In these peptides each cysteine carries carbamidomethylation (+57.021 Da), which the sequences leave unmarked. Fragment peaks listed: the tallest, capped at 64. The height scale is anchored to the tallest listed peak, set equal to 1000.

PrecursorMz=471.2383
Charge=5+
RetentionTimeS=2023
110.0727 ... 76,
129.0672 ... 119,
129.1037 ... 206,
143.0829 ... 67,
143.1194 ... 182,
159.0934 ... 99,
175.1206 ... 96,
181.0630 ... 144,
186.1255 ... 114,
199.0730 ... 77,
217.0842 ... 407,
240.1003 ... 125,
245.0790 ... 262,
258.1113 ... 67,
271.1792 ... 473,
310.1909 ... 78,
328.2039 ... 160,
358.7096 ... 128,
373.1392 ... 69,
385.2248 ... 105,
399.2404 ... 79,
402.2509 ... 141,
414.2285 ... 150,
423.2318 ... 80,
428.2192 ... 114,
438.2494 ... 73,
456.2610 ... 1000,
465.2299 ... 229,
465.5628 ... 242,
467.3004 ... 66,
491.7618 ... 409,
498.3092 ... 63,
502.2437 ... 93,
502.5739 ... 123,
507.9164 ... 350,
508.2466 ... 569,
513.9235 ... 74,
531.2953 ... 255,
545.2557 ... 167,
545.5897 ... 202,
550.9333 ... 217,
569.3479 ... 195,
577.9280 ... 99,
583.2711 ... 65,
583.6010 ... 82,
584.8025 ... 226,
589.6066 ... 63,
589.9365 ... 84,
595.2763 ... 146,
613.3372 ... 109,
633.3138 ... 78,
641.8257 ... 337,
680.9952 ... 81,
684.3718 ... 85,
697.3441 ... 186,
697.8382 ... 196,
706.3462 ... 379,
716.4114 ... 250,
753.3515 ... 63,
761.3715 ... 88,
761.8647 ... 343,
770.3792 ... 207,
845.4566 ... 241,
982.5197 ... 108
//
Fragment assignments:
175.1206,y1 +R
402.2509,y3 +NI
531.2953,y4 +E
716.4114,y6 +GK
358.7096,y6^2+
845.4566,y7 +E
423.2318,y7^2+
982.5197,y8 +H
491.7618,y8^2+
584.8025,y9^2+ +W
641.8257,y10^2+ +N
428.2192,y10^3+
706.3462,y11^2+ +E
770.3792,y12^2+ +Q
513.9235,y12^3+
595.2763,y14^3+ +DE
129.1037,b2^2+ +KK
271.1792,y2-NH3
385.2248,y3-NH3
414.2285,y7-H2O^2+
633.3138,y10-NH3^2+
697.3441,y11-H2O^2+
697.8382,y11-NH3^2+
761.3715,y12-H2O^2+
761.8647,y12-NH3^2+
129.0672,internal AG
143.0829,internal AA
186.1255,internal GK
217.0842,internal DE-CO
240.1003,internal EQ-H2O
245.0790,internal DE
258.1113,internal EQ
328.2039,internal KAAG
373.1392,internal DEQ
110.0727,immonium H
159.0934,immonium W
Suggested sequence: KKAAGIDEQENWHEGKENIR
Confidence in the match: secure
PTMs: none
Molecular formula: C100H158N32O34
Calculated mass: 2351.1618 Da
Backbone bonds with an ion: 12 of 19
Taxon: Homo sapiens

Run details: Taxon: Homo sapiens. Peptide fragmentation: HCD.